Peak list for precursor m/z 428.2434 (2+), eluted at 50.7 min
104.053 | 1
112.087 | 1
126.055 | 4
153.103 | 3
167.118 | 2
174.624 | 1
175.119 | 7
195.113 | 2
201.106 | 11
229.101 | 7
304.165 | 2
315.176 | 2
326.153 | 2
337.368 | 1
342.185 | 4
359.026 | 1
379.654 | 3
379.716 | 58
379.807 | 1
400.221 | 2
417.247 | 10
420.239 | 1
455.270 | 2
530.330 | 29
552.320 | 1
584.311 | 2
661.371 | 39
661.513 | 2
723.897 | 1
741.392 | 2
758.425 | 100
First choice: PPMILER
Confidence in the match: very high
Precursor mass error: +4.5 ppm
Share of listed intensity explained: 93%
From protein: 5,10-methylenetetrahydromethanopterin reductase (mer, Q6M159)
Position in protein: 230-236
Specificity: one end was not made by the enzyme
Explained peaks: 175.119 = y1+ +R, 304.165 = y2+ +E, 417.247 = y3+ +L, 530.330 = y4+ +I, 661.371 = y5+ +M, 758.425 = y6+ +P, 379.716 = y6++, 195.113 = b2+ +PP, 326.153 = b3+ +M, 552.320 = b5+ +IL, 400.221 = y3-NH3+, 741.392 = y6-NH3+, 167.118 = a2+, 201.106 = internal PM-CO, 229.101 = internal PM, 342.185 = internal PMI, 455.270 = internal PMIL, 584.311 = internal PMILE, 104.053 = Imm-M, 112.087 = Imm-R-NH3

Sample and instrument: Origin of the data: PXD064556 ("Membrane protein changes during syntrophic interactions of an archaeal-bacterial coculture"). The study's record names Nitratidesulfovibrio vulgaris str. Hildenborough and Methanococcus maripaludis S2. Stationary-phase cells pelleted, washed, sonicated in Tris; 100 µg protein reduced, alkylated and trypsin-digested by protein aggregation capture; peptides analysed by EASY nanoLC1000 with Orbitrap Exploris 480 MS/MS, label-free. Sample details: treatment: monoculture; material: whole cells; medium: CCMA medium, anaerobic, 37 °C; time: stationary phase. Enzyme: trypsin. Setup: Orbitrap Exploris 480, HCD.